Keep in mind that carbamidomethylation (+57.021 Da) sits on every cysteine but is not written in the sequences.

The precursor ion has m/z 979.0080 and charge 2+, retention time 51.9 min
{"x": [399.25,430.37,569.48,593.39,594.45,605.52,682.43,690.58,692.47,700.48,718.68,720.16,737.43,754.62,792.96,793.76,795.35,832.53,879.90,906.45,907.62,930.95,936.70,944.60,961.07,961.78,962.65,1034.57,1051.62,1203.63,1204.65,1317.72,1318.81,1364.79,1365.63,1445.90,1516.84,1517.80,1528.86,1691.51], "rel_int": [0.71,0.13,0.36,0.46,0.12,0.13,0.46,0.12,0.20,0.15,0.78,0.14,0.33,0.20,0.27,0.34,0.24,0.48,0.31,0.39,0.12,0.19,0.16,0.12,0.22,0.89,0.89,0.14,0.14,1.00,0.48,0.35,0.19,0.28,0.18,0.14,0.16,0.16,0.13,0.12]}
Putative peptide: AQIQAQNPSIDVVYYNK(+6) [very high, 99%]
Explained intensity: 44%; From protein: Sideroflexin-3 (Sfxn3, Q91V61); Organism: Mus musculus; Precursor neutral mass: 1956.001 Da; Order not shown by the fragments: A1-Q2, I3-Q4, P8-I10, D11-V12, Y15-K17
Marked peaks: 1203.63 -> y10, 1204.65 -> y10 isotope, 593.39 -> y4, 906.45 -> y7, 1317.72 -> y11, 737.43 -> b7-NH3, 879.90 -> y15 2+, 1364.79 -> b13, 754.62 -> b7, 692.47 -> y5, 1318.81 -> y11 isotope, 1365.63 -> b13 isotope, 1517.80 -> y13 isotope, 1516.84 -> y13, 1051.62 -> b10, 1034.57 -> b10-NH3, 1445.90 -> y12, 430.37 -> y3, 907.62 -> y7 isotope, 594.45 -> y4 isotope

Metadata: Biological source: Mus musculus. Sample conditions: strain: TtT/GF; material: cultured cells; silac mix: vehicle (light) and SB431542 TGFβ receptor I inhibitor (heavy); fraction: fraction 21. Cleaved with trypsin. Recorded on LTQ Orbitrap. Expect fragment mass errors of up to 0.5 m/z.